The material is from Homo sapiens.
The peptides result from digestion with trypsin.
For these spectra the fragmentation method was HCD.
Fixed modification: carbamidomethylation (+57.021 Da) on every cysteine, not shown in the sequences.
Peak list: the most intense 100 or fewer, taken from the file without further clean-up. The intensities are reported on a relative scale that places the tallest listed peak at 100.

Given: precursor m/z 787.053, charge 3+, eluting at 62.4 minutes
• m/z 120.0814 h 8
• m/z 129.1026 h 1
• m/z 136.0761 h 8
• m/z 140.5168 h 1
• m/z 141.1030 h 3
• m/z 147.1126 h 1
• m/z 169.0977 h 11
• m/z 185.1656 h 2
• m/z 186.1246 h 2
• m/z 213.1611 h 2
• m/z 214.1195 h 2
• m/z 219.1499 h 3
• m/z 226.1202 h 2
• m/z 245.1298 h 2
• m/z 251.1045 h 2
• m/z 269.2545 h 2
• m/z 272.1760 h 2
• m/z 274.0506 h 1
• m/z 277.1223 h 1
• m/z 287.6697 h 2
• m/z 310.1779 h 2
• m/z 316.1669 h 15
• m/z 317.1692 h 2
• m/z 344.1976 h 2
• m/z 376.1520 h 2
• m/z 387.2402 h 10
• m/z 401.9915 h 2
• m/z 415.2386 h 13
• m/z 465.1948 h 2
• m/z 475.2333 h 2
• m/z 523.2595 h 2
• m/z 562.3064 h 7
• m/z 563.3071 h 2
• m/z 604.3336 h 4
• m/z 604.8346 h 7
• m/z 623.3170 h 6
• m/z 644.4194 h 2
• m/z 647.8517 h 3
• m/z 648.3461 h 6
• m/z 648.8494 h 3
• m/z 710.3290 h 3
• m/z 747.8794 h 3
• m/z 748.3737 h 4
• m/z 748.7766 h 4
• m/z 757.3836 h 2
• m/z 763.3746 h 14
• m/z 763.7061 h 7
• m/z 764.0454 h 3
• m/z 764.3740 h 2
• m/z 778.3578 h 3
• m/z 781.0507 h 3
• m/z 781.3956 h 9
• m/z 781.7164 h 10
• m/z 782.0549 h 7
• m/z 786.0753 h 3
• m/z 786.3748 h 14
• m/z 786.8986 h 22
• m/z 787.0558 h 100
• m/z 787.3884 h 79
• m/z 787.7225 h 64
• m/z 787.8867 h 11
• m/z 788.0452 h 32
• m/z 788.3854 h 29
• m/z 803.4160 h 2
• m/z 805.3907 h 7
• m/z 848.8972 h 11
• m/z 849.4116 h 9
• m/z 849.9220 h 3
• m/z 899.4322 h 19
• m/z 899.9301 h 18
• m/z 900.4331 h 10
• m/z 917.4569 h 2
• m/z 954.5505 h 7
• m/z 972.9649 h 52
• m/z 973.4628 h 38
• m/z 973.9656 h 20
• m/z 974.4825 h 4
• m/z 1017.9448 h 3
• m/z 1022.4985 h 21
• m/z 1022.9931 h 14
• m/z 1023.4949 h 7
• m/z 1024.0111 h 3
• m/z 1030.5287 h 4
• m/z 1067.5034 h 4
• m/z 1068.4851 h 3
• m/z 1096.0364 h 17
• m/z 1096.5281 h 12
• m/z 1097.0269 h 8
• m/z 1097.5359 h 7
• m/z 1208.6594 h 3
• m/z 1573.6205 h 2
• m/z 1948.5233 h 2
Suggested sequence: APFVFTSDMAYVINGGDKPSSR
Reliability: 99%
PTMs: none
Formula: C105H159N27O33S
Monoisotopic mass: 2358.1314 Da
Bond coverage: 13 of 21
Protein: Phosphatidylinositol 4-phosphate 3-kinase C2 domain-containing subunit beta (PIK3C2B, O00750)
Location: 1232-1253
Species: Homo sapiens
Interpreted peaks: 120.0814 Imm-F, 136.0761 Imm-Y, 141.1030 a2, 169.0977 b2, 185.1656 internal-VI-CO, 213.1611 internal-VI, 245.1298 y2-NH3, 287.6697 y5++, 316.1669 b3, 317.1692 b3 isotope, 344.1976 internal-PFV, 387.2402 a4, 415.2386 b4, 562.3064 b5, 563.3071 b5 isotope, 747.8794 y14++, 763.3746 y21+++, 763.7061 y21+++ isotope, 764.0454 y21+++ 2nd isotope, 764.3740 y21+++ 3rd isotope, 781.0507 precursor-H2O+++, 781.3956 precursor-NH3+++, 787.0558 precursor+++, 787.3884 precursor+++ isotope, 787.7225 precursor+++ 2nd isotope, 803.4160 y8, 805.3907 y15++, 848.8972 y16++, 899.4322 y17++, 899.9301 y17++ isotope, 900.4331 y17++ 2nd isotope, 917.4569 y9, 972.9649 y18++, 973.4628 y18++ isotope, 973.9656 y18++ 2nd isotope, 1022.4985 y19++, 1022.9931 y19++ isotope, 1023.4949 y19++ 2nd isotope, 1030.5287 y10, 1067.5034 b10, 1096.0364 y20++